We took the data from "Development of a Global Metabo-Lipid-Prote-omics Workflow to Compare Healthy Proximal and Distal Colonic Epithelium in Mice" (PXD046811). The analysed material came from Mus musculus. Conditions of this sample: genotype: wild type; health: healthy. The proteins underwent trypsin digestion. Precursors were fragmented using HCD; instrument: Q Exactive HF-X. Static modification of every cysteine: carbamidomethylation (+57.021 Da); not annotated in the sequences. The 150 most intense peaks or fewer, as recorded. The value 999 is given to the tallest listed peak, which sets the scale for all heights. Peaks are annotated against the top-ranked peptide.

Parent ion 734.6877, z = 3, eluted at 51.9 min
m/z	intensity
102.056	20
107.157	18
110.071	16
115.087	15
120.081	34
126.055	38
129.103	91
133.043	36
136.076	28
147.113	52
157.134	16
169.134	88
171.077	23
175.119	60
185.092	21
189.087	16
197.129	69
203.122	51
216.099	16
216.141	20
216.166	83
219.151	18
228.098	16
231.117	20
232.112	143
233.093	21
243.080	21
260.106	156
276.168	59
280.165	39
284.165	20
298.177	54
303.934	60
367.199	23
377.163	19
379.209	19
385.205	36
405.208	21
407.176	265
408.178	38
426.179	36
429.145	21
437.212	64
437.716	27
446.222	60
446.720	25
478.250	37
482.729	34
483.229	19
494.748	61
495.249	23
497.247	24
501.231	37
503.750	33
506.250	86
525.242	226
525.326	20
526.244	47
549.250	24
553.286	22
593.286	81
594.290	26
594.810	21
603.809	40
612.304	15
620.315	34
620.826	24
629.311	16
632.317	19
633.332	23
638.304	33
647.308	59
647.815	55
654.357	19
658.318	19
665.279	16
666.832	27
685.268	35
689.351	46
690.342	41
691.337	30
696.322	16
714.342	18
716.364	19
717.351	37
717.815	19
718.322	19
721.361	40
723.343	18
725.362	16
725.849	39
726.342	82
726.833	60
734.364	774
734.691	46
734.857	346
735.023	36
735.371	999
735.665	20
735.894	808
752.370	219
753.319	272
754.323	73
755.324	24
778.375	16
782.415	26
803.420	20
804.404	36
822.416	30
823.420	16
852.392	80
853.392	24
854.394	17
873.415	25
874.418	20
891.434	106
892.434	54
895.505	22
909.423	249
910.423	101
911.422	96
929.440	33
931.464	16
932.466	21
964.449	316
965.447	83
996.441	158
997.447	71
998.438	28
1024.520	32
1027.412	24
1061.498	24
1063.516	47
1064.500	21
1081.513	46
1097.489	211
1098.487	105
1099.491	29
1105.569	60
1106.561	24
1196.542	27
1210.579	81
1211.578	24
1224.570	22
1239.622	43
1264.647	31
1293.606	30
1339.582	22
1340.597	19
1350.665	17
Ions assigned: [(175.119, "y1"), (276.168, "y2"), (405.208, "y3"), (506.250, "y4"), (593.286, "y5"), (753.319, "y6"), (377.163, "y6++"), (852.392, "y7"), (909.423, "y8"), (996.441, "y9"), (1097.489, "y10"), (549.250, "y10++"), (1196.542, "y11"), (1293.606, "y12"), (647.308, "y12++"), (426.179, "b4"), (525.242, "b5"), (721.361, "b7"), (822.416, "b8"), (503.750, "b10++"), (1105.569, "b11"), (553.286, "b11++"), (603.809, "b12++"), (1350.665, "b14"), (725.362, "b15++"), (638.304, "y12-H2O++"), (804.404, "b8-H2O"), (891.434, "b9-H2O"), (446.222, "b9-H2O++"), (494.748, "b10-H2O++"), (594.810, "b12-H2O++"), (666.832, "b14-H2O++"), (716.364, "b15-H2O++"), (497.247, "a5"), (734.691, "precursor+++"), (169.134, "VP-CO internal"), (171.077, "TS-H2O internal"), (185.092, "SP internal"), (189.087, "TS internal"), (197.129, "VP internal"), (232.112, "VC-CO internal"), (260.106, "VC internal"), (280.165, "PVT-H2O internal"), (298.177, "PVT internal"), (102.056, "Imm-E"), (110.071, "Imm-H"), (133.043, "Imm-C(cam)"), (446.720, "b9-H2O++ M+1"), (495.249, "b10-H2O++ M+1"), (526.244, "b5 M+1"), (594.290, "y5 M+1"), (647.815, "y12++ M+1"), (735.023, "precursor+++ M+1"), (754.323, "y6 M+1"), (755.324, "y6 M+2"), (823.420, "b8 M+1"), (853.392, "y7 M+1"), (854.394, "y7 M+2"), (892.434, "b9-H2O M+1"), (910.423, "y8 M+1"), (911.422, "y8 M+2"), (997.447, "y9 M+1"), (1098.487, "y10 M+1"), (1099.491, "y10 M+2")]
Proposed peptide: NSSHVPVTSPVTSGVCSTETR
Reliability: high
Also possible: none in contention
Backbone bonds with an ion: 16 of 20 | Protein: Keratin-associated protein (2310079G19Rik, Q9D6L6) | Protein positions: 17-37 | Measured neutral mass: 2201.041 Da | Residues the ladder does not order: N1-H4, P6-V7